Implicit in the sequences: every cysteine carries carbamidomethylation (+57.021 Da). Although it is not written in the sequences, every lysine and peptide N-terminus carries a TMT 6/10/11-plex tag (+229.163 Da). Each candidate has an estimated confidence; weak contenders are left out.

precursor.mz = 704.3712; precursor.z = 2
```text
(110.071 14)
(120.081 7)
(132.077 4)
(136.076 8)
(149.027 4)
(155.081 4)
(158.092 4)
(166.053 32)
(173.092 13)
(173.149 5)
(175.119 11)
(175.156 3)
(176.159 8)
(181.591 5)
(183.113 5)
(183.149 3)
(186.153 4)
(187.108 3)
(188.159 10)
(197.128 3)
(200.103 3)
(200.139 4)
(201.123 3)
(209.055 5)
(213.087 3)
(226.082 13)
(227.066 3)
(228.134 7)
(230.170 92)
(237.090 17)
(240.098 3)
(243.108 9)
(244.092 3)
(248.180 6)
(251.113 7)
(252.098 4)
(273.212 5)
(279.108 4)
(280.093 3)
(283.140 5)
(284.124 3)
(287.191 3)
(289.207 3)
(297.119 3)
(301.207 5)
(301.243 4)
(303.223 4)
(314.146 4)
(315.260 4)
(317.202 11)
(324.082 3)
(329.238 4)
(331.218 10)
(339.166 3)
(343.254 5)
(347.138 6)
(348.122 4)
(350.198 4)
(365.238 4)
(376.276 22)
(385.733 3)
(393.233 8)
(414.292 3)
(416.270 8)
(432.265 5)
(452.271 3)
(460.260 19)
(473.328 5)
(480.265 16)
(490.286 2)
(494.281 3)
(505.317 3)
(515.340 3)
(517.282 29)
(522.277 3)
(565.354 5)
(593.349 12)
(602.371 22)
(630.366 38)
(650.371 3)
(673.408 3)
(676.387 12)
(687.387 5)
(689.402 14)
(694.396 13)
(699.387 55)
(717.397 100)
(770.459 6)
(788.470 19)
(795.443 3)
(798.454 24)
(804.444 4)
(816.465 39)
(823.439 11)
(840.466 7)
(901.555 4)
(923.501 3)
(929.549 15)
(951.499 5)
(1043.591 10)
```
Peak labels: 166.053 (y1), 173.092 (y2-CH4SO), 230.170 (cleaved tag), 237.090 (y2), 303.223 (a1), 314.146 (int(NQA)), 331.218 (b1), 347.138 (y3-H2O), 348.122 (y3-NH3), 432.265 (a2), 460.260 (b2), 517.282 (b3), 602.371 (a4), 630.366 (b4), 689.402 (a5), 699.387 (b5-H2O), 717.397 (b5), 788.470 (a6), 798.454 (b6-H2O), 816.465 (b6), 901.555 (a7), 929.549 (b7), 1043.591 (b8)
Peptide call: TEGLSVLNQAM[Oxidation] [very strong, 99%]
Formula: C56[13C]4H103N14[15N]O21S | Monoisotopic mass: 1406.7278 Da | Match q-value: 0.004 | Protein: Eukaryotic translation initiation factor 2 subunit 1 (EIF2S1, P20460) | Termini: one end was not made by the enzyme

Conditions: The sample under study is from Sus scrofa domesticus. The study compares lung proteomes of control pigs and pigs that breathed hydrogen sulfide, using this as a test case for MS2, SPS-MS3 and real-time-search MS3 acquisition of TMT-labelled peptides. All conditions are pooled in one TMT 11-plex, so each run holds a mix of control and H2S samples and differs only in acquisition method. Lung proteins extracted by boiling in SDS/NP-40 lysis buffer, BCA and in-gel quantitation, TMT 11-plex labelling, peptide fractionation, Orbitrap LC-MS with MS2, SPS-MS3 or RTS-MS3 acquisition. Recorded for this sample: material: lung tissue; tmt mix: control and hydrogen sulfide inhalation lung samples; fraction: fraction 4. Enzyme: trypsin. Setup: Orbitrap Fusion Lumos, HCD.